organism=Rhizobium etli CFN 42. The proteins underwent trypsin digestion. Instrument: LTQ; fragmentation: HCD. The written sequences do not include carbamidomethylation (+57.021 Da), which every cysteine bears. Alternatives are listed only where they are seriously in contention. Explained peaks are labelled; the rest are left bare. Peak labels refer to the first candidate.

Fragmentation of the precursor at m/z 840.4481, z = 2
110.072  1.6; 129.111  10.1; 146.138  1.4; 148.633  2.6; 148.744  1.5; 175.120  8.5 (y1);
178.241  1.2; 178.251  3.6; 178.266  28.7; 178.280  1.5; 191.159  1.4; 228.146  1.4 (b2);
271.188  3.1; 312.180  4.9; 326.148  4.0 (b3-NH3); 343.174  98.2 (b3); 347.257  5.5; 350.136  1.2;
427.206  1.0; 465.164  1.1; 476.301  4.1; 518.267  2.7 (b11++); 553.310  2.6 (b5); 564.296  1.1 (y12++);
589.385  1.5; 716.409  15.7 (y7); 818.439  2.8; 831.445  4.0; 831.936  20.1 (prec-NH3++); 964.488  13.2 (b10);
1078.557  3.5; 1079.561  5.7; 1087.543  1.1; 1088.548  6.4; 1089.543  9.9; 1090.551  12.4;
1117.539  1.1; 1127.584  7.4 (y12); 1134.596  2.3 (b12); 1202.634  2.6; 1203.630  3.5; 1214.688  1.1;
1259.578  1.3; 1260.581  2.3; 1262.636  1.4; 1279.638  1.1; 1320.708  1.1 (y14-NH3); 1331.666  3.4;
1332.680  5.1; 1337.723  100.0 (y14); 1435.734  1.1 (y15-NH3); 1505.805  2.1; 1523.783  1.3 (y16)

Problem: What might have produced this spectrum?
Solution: RADPLPGAADAVQAATR (secure)